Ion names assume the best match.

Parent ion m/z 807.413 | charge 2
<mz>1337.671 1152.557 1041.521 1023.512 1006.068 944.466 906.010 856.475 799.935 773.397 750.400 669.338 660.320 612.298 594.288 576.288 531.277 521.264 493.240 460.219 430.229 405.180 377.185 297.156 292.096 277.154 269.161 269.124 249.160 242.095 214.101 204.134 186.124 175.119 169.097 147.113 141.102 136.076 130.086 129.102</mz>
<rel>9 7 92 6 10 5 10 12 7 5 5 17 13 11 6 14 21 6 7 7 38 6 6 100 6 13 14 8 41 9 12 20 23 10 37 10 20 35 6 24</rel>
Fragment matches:
129.102 → y1-H2O
130.086 → y1-NH3
136.076 → imm Y
141.102 → internal PA-CO
147.113 → y1
169.097 → internal PA
186.124 → y2-H2O
204.134 → y2
249.160 → a2
269.124 → internal PGN
277.154 → b2
297.156 → internal PAQ
430.229 → y4
521.264 → y10(2+)
531.277 → y5
576.288 → y11-H2O(2+)
612.298 → y12-NH3(2+)
660.320 → y6
669.338 → y13(2+)
773.397 → y7
944.466 → y9
1023.512 → y10-H2O
1041.521 → y10
1152.557 → y11-NH3
1337.671 → y13
Leading candidate: YLPAQPGNIETPEGK
Chance of being right: 0.99
Mods: none
Monoisotopic mass: 1612.8097 Da
Share of listed intensity explained: 82%
Backbone bonds with an ion: 9 of 14
Protein match: tRNA-specific 2-thiouridylase MnmA (trmU, B6EIL2)
Residues: 221-235
Measured neutral mass: 1612.811 Da
Order not fixed by the main ion series: Y1-L2, P3-Q5, G7-N8, P12-E13

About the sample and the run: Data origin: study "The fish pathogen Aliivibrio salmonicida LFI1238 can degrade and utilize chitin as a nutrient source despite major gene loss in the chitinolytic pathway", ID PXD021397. Biological source: Aliivibrio salmonicida LFI1238. Sample conditions: strain: LFI1238; medium: minimal medium with 1% beta-chitin as sole carbon source; time: mid-exponential phase. Peptides were produced with trypsin as the protease. Instrument = Q Exactive; fragmentation = HCD.